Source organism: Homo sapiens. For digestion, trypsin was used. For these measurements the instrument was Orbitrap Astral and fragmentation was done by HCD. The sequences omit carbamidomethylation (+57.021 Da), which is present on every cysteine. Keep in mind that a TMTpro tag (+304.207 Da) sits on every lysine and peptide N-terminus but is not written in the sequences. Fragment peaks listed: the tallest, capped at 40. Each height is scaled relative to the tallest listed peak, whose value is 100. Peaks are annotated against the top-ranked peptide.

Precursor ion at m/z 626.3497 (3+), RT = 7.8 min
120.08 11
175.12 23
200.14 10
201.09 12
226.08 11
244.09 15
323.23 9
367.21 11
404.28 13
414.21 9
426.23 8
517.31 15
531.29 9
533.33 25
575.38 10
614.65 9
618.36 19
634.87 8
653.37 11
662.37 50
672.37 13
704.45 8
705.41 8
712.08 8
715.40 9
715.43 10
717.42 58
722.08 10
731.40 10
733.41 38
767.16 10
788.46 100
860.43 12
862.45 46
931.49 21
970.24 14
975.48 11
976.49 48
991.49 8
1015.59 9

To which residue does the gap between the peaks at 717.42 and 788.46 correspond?
Peak-to-peak difference 71.04; matches alanine (A), residue mass 71.04.

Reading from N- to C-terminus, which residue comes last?
R, that is, arginine.

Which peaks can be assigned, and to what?
175.12 [y(1)+], 517.31 [y(5)+], 618.36 [y(6)+], 717.42 [y(7)+], 788.46 [y(8)+], 1015.59 [y(10)+], 404.28 [b(1)+], 533.33 [b(2)+], 662.37 [b(3)+], 733.41 [b(4)+], 862.45 [b(5)+], 976.49 [b(6)+], 715.40 [b(4)-H2O+], 705.41 [a(4)+], 201.09 [int(EA)], 226.08 [int(EN-H2O)], 244.09 [int(EN)]

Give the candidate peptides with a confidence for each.
VEEAENIAVTSGVVR
Confidence: 99%

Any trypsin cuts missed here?
Missed cleavages: none.

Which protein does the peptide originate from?
Gamma-synuclein (SNCG, O76070), residues 82 to 96.

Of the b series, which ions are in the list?
b1, b2, b3, b4, b5 and b6.